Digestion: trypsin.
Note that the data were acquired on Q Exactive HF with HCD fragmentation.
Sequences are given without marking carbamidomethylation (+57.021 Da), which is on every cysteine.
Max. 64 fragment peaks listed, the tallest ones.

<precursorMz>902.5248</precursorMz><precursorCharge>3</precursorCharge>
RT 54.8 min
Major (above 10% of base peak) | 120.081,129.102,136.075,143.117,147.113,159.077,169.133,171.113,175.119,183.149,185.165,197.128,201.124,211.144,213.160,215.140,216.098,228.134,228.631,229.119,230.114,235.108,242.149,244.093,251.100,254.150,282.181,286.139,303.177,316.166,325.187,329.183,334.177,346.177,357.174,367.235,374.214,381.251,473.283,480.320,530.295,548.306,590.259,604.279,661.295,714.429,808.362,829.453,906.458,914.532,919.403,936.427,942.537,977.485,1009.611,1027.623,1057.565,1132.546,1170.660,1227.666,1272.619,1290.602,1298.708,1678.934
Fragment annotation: [(175.119, "y1 +R"), (303.177, "y3 +GA"), (374.214, "y4 +A"), (473.283, "y5 +V"), (714.429, "y7 +QL"), (829.453, "y8 +D"), (942.537, "y9 +I"), (1057.565, "y10 +D"), (1227.666, "y12 +GI"), (1298.708, "y13 +A"), (1678.934, "y17"), (235.108, "b2 +FS"), (334.177, "b3 +V"), (548.306, "b5 +LT"), (914.532, "b9"), (1027.623, "b10 +L"), (228.631, "y5-NH3^2"), (316.166, "b3-H2O"), (530.295, "b5-H2O"), (1009.611, "b10-H2O"), (228.134, "int VAG"), (242.149, "int AVA"), (254.150, "int PVG"), (282.181, "int PIA"), (286.139, "int GID"), (357.174, "int IDQ"), (367.235, "int PVGL"), (381.251, "int GLLP"), (480.320, "int PVGLL"), (120.081, "imm(F)")]
Top hit: FSVLTPVGLLPIAVAGIDIDQLVAGAR [0.99]
Mods: none
Molecular formula: C125H209N31O35
Theoretical neutral mass: 2704.5527 Da
Precursor mass error: -0.1 ppm
Intensity explained: 49%
Backbone bonds with an ion: 15 of 26
Order taken from the database: F1-S2, L4-T5, P6-L9, P11-V14, G16-I17, Q21-L22, G25-A26